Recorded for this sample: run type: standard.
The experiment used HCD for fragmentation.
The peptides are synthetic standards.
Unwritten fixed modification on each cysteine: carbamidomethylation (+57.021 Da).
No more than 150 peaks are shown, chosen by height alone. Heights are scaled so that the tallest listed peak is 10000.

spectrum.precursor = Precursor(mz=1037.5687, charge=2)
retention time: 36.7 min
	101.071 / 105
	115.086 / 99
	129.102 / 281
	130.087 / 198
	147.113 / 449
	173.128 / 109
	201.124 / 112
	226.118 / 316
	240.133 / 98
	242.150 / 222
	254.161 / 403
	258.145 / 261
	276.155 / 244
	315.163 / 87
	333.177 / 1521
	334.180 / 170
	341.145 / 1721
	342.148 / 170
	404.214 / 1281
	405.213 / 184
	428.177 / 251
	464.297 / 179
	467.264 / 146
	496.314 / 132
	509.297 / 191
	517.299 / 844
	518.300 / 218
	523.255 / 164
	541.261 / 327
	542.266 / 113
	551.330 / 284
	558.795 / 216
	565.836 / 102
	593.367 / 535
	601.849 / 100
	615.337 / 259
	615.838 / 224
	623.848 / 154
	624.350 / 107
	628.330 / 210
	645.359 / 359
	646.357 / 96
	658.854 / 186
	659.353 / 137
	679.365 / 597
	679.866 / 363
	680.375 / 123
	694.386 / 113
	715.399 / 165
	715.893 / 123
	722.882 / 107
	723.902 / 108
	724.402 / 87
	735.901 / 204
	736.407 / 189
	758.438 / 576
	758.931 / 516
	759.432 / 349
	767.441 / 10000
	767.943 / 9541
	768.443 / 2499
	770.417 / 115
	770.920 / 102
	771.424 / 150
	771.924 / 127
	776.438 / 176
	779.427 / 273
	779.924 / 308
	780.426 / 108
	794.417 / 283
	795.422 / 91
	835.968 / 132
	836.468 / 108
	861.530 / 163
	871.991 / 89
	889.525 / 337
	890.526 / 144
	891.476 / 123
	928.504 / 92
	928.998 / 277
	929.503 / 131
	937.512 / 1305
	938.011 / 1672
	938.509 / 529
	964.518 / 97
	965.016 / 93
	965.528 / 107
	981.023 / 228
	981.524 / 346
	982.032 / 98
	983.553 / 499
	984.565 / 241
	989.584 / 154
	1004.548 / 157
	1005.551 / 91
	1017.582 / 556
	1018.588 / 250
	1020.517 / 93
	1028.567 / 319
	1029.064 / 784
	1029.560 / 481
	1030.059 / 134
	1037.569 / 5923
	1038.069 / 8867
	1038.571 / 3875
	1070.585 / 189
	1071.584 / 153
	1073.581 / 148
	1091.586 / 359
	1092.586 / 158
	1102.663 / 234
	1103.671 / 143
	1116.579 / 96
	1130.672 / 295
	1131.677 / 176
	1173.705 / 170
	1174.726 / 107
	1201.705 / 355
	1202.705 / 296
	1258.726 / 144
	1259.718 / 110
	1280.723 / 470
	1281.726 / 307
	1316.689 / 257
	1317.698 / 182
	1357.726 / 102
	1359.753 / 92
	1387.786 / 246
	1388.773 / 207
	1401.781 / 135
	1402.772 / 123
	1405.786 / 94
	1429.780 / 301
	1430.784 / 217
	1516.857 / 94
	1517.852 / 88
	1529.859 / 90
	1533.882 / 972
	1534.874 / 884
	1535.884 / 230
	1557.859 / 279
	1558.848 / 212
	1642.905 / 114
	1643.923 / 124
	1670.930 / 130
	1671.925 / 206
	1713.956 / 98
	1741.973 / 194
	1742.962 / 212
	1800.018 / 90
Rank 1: LSPQDPRPLSPGALQLAGEK - 99%
Elemental formula: C91H152N26O29 | Calculated monoisotopic mass: 2073.1219 Da | Error: +0.5 ppm | Explained intensity: 86% | Bonds covered: 14 of 19 | Neutral mass: 2073.123 Da | Order not shown by the fragments: P3-D5, P6-R7, P11-A13
Labelled peaks: y15^2 767.44, y15^2 M+1 767.94, prec^2 M+1 1038.07, prec^2 1037.57, prec^2 M+2 1038.57, y15^2 M+2 768.44, int PQD 341.15, y18^2 M+1 938.01, y3 333.18, y18^2 937.51, y4 404.21, y15 1533.88, y15 M+1 1534.87, y5 517.30, prec-NH3^2 1029.06, y7 758.44, y18^2 M+2 938.51, y10 983.55, prec-NH3^2 M+1 1029.56, y13 1280.72, y1 147.11, int PR 254.16, b10 1091.59, y6 645.36, y19^2 M+1 981.52, b5 541.26, prec-H2O^2 1028.57, int PQ 226.12, b15^2 M+1 779.92, y13 M+1 1281.73, b14 1429.78, int PRPLS 551.33, b7 794.42, y1-H2O 129.10, b15 1557.86, y18-NH3^2 929.00, b15^2 779.43, y2-H2O 258.15, b13 1316.69, int SPQD 428.18, y2 276.16, y10 M+1 984.57, y15 M+2 1535.88, y19^2 981.02, int LQ 242.15, y5 M+1 518.30, b14 M+1 1430.78, b17 M+1 1742.96, y6-NH3 628.33, b16 M+1 1671.93, y1-NH3 130.09, b17 1741.97, y11 1070.59, b13^2 658.85, b13 M+1 1317.70, int PRPL 464.30, y3 M+1 334.18, int PQD M+1 342.15, b14^2 715.40, b5-H2O 523.26, b10 M+1 1092.59, b9 1004.55, y11 M+1 1071.58, b15-H2O^2 M+2 771.42, b10-H2O 1073.58, int PGALQ 467.26, b13^2 M+1 659.35, a14 1401.78, prec-NH3^2 M+2 1030.06, b16^2 835.97, y18-NH3^2 M+1 929.50, b16 1670.93, b15-H2O^2 M+3 771.92, b8 891.48, b15-H2O^2 770.42, b5 M+1 542.27, b2 201.12, a2 173.13, b15^2 M+2 780.43, b16^2 M+1 836.47, imm(Q) 101.07, b15-H2O^2 M+1 770.92, y19^2 M+2 982.03, a17 1713.96, b19^2 964.52, y6 M+1 646.36, y15-NH3 1516.86, b19^2 M+1 965.02, y18-H2O^2 928.50, b9 M+1 1005.55, b7 M+1 795.42, y15-NH3 M+1 1517.85, y3-H2O 315.16